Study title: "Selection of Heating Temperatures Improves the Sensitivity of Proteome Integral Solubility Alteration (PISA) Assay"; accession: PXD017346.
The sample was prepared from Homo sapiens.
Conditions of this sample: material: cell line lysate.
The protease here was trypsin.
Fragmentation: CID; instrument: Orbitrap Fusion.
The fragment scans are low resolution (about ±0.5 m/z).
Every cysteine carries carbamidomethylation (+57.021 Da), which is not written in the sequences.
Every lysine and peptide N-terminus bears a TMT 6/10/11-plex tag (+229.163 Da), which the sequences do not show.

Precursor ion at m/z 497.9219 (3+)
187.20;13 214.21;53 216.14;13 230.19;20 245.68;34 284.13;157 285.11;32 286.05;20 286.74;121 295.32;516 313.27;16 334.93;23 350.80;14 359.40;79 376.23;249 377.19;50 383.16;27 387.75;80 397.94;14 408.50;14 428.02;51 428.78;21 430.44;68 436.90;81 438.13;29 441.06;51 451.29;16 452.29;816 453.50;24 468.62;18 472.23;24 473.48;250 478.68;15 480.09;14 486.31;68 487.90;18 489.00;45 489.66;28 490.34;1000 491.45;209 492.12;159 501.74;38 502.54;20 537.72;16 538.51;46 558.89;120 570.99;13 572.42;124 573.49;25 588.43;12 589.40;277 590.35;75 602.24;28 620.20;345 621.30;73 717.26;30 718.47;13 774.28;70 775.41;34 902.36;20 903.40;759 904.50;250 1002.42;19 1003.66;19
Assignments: 245.68 y2^2; 295.32 y3^2; 376.23 y1; 377.19 y1 13C; 387.75 b5^2; 436.90 y6^2; 452.29 b6^2; 490.34 y2; 491.45 y2 13C; 492.12 p-18^3; 501.74 b7^2; 558.89 b8^2; 572.42 y3-17; 573.49 y3-17 13C; 589.40 y3; 590.35 y3 13C; 602.24 b3-18; 620.20 b3; 621.30 b3 13C; 717.26 b4; 774.28 b5; 903.40 b6; 904.50 b6 13C; 1002.42 b7
Proposed sequence: DCDPGEVNK 99%
Calculated mass: 1490.7441 Da
Explained intensity: 78%
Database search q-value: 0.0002
Neutral mass: 1490.744 Da
Order not shown by the fragments: D1-D3